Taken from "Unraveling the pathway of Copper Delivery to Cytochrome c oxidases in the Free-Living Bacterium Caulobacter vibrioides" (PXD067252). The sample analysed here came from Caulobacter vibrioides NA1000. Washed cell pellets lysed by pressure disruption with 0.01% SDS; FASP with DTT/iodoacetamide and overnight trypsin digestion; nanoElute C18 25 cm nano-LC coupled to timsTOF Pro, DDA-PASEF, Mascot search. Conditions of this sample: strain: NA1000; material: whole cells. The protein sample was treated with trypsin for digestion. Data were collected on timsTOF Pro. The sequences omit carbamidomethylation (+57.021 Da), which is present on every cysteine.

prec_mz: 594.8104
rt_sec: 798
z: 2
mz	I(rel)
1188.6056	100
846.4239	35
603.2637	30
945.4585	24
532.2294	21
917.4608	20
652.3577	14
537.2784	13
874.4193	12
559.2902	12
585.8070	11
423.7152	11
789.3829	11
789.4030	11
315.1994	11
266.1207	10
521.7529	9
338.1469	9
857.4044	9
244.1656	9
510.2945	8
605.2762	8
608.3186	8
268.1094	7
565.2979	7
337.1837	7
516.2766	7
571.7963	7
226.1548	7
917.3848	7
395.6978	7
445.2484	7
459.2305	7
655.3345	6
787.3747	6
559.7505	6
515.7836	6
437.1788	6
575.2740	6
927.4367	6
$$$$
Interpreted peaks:
m/z 244.1656: y2 +PK
m/z 315.1994: y3 +A
m/z 789.4030: y7
m/z 846.4239: y8 +G
m/z 423.7152: y8 2+
m/z 917.4608: y9 +A
m/z 459.2305: y9 2+
m/z 515.7836: y10 2+ +L
m/z 559.2902: y11 2+ +S
m/z 537.2784: b6
m/z 608.3186: b7 +A
m/z 874.4193: b9 +HE
m/z 945.4585: b10 +A
m/z 521.7529: b11 2+ +P
m/z 226.1548: y2-H2O
m/z 927.4367: b10-H2O
m/z 585.8070: precursor-H2O 2+
m/z 338.1469: internal AHE
Candidate sequences:
1. ASLAGHAHEAPK, 99%
Elemental formula: C51H81N17O16 | Calculated mass: 1187.6047 Da | Mass error: +1.3 ppm | Share of listed intensity explained: 43% | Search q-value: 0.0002 | Protein: Thiol:disulfide interchange protein DsbD (CCNA_00217, A0A0H3C693) | Position in protein: 334-345 | Taxon: Caulobacter vibrioides | Measured neutral mass: 1187.606 Da | Peptide ends: one end was not made by the enzyme